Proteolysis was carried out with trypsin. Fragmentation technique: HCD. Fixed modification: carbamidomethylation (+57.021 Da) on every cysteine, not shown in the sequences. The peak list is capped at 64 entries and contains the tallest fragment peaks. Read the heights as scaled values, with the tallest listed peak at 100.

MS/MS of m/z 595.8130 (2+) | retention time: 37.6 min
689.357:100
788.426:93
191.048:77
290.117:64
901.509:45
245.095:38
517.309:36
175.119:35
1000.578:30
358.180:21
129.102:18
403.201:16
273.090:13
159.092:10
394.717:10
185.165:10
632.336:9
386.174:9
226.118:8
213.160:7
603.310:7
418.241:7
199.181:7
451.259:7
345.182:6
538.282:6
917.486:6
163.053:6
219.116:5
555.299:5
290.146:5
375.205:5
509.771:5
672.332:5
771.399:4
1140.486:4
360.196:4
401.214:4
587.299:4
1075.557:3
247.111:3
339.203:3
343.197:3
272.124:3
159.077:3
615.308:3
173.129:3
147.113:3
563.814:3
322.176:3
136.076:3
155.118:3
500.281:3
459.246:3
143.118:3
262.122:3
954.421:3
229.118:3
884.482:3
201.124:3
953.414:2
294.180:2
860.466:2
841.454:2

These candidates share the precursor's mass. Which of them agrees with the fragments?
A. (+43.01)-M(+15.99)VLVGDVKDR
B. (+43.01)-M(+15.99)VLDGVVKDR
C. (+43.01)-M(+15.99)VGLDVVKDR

Candidate A, (+43.01)-M(+15.99)VLVGDVKDR.

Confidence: secure
Explained peaks: {"y6": 689.36, "y7": 788.43, "b1": 191.05, "b2": 290.12, "y8": 901.51, "y4": 517.31, "y1": 175.12, "y9": 1000.58, "b3": 403.20, "y7++": 394.72, "internal VL-CO": 185.17, "y5": 632.34, "b2-CH4SO": 226.12, "internal VL": 213.16, "y3": 418.24, "y8++": 451.26, "y6++": 345.18, "a1": 163.05, "y2": 290.15, "a3": 375.21, "y6-NH3": 672.33, "y7-NH3": 771.40, "y3-NH3": 401.21, "prec-NH3++": 587.30, "b3-CH4SO": 339.20, "internal DVK": 343.20, "internal VGD": 272.12, "y5-NH3": 615.31, "prec-CH4SO++": 563.81, "y4-NH3": 500.28, "a2": 262.12, "y8-NH3": 884.48}